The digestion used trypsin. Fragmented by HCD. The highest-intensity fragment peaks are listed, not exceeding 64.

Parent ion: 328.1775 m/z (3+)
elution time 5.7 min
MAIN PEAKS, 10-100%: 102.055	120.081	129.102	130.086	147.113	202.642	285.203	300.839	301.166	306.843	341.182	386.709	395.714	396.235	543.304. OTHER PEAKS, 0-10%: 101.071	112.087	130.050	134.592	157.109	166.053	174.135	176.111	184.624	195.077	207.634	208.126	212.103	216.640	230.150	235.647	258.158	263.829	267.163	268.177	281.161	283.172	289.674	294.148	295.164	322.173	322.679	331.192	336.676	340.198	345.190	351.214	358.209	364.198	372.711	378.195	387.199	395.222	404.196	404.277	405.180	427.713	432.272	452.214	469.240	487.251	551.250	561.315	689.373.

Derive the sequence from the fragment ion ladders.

For precursor m/z 328.1775 and charge 3+: neutral mass 981.511 Da.

Starting from water plus a proton (19.018), the y series reads from the C-terminus:
y1 147.113: +128.095 = K
y2 294.148: +147.035 = M(+15.99)
y4 551.250: +257.102 = a mass that would fit A + W, or C(+57.02) + P, or E + Q
Intact peptide (MH+) less the final y ion: 431.27 = a gap of unknown composition

Reading from the N-terminal end, the b series starts at a proton (1.007):
b2 285.203: +284.196 = a mass that would fit K + R
b3 432.272: +147.069 = F
b4 561.315: +129.043 = E
b5 689.373: +128.058 = Q
Subtracting water and the last b ion from MH+: 275.13 = a mass that would fit F + Q, or K + M(+15.99)

Together the steps give (284.196 Da)FEQM[Oxidation]K, with each open stretch written as its mass.

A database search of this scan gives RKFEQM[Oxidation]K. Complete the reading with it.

- RK: calculated 284.196, observed 284.196
The whole peptide comes to 981.507 Da, against 981.511 measured.

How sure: very strong
Peak labels:
147.11	y1
294.15	y2
551.25	y4
285.20	b2
432.27	b3
216.64	b3^2
561.32	b4
281.16	b4^2
689.37	b5
345.19	b5^2
129.10	y1-H2O
130.09	y1-NH3
230.15	y2-CH4SO
358.21	y3-CH4SO
404.20	y3-H2O
405.18	y3-NH3
487.25	y4-CH4SO
268.18	b2-NH3
134.59	b2-NH3^2
207.63	b3-H2O^2
208.13	b3-NH3^2
543.30	b4-H2O
336.68	b5-NH3^2
404.28	a3
306.84	parent-CH4SO^3
322.17	parent-H2O^3
101.07	imm(Q)
102.06	imm(E)
112.09	imm(R-NH3)
120.08	imm(F)